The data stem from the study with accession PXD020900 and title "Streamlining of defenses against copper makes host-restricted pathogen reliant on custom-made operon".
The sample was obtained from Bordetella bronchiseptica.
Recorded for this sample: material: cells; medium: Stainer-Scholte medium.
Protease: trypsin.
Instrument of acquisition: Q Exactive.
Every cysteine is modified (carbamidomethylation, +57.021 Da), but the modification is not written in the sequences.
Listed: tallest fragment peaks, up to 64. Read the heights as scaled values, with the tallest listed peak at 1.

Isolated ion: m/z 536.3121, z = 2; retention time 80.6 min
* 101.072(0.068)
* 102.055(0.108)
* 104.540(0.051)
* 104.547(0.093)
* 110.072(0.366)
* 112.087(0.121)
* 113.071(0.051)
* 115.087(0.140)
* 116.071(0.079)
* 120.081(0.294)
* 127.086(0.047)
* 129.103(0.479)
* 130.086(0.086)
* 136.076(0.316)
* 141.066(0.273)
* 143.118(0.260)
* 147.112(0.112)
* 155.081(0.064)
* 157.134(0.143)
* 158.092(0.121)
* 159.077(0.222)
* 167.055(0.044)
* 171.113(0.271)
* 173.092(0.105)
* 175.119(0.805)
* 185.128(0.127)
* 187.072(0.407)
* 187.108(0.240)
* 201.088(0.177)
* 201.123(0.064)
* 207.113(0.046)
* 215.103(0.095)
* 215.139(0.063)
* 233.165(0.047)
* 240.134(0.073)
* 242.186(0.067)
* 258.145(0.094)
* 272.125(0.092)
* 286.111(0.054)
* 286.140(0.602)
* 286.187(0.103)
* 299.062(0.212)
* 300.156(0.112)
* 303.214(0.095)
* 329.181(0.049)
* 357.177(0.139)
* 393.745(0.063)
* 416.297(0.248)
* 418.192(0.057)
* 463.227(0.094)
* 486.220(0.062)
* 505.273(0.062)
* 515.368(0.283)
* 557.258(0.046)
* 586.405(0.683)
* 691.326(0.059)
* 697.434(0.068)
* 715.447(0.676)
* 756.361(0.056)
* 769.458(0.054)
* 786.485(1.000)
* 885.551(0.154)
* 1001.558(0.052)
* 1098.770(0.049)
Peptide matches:
- ADVAEAVLKR	high, 99%
Modifications: none
Formula: C46H82N14O15
Monoisotopic mass: 1070.6084 Da
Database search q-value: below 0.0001
Protein match: Glycine cleavage T-protein (L490_2438, A0ABR4RHG1)
Species: Bordetella bronchiseptica
Measured neutral mass: 1070.610 Da
Residues whose order the peaks leave open: A1-D2
Annotation: 786.49 is y7; 175.12 is y1; 586.41 is y5; 715.45 is y6; 286.14 is b3; 187.07 is b2; 515.37 is y4; 171.11 is internal-VA; 143.12 is internal-VA-CO; 416.30 is y3; 187.11 is internal-DV-CO; 159.08 is a2; 201.09 is internal-AE; 885.55 is y8; 357.18 is b4; 112.09 is immonium R-NH3; 158.09 is y1-NH3; 300.16 is internal-VAE; 102.06 is immonium E; 173.09 is internal-AE-CO; 286.19 is y2-NH3; 303.21 is y2; 215.10 is internal-DV; 258.15 is a3; 272.13 is internal-AEA; 697.43 is y6-H2O; 242.19 is internal-LK; 393.75 is y7(2+); 486.22 is b5; 769.46 is y7-NH3; 329.18 is a4; 557.26 is b6